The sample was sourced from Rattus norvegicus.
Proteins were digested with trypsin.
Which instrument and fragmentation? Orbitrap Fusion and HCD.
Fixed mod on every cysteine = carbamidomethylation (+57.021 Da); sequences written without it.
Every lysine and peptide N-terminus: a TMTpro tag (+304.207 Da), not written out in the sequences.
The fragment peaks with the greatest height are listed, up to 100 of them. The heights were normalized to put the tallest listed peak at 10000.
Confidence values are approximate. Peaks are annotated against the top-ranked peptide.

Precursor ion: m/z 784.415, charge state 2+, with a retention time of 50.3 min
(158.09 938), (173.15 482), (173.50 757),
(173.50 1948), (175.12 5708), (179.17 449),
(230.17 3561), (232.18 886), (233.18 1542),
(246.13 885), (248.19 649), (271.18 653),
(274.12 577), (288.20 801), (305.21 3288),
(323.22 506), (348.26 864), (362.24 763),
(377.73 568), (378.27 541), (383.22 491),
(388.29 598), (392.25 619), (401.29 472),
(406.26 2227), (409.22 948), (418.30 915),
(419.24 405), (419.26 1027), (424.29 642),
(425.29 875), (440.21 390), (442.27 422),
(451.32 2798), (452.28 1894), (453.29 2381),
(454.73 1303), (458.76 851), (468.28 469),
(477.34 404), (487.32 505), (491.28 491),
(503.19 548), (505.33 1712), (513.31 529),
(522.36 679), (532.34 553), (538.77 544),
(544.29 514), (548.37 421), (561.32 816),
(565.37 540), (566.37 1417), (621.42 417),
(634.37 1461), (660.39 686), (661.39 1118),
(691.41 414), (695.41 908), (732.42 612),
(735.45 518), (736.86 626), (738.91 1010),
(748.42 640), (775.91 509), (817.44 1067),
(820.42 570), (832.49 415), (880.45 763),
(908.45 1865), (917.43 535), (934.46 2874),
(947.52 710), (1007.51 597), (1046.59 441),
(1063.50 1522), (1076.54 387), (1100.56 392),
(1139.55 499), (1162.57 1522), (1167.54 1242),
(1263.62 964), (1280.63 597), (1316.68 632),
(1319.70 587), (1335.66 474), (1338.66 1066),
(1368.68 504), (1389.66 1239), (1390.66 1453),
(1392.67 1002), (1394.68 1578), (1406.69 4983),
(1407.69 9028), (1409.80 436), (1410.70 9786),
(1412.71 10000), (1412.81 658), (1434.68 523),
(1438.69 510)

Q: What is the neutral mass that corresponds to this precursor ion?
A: Subtract 1.00728 from the m/z and multiply the result by 2: 1566.815 Da.

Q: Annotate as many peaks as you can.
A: 158.09: y1-NH3; 175.12: y1; 271.18: y2-NH3; 288.20: y2; 305.21: tag ion; 378.27: a1; 401.29: y3; 406.26: b1; 477.34: a2; 487.32: b2-H2O; 503.19: int VENC; 505.33: b2; 544.29: y4-NH3; 561.32: y4; 634.37: b3; 660.39: y5; 748.42: b4; 775.91: p-NH3++; 820.42: y6; 880.45: a5; 908.45: b5; 917.43: y7-NH3; 934.46: y7; 1007.51: b6; 1063.50: y8; 1139.55: a7; 1162.57: y9; 1167.54: b7; 1280.63: b8

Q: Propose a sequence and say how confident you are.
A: TVENCVCILR 99%

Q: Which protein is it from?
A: Catenin delta-2 (Ctnnd2, O35116), residues 198 to 207; it is shared, with other genes numbering 1.

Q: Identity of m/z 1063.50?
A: The annotation at m/z 1063.50 is y8, which stands for the last 8 residues (ENCVCILR), charge 1+.

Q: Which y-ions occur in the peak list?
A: y1, y2, y3, y4, y5, y6, y7, y8 and y9.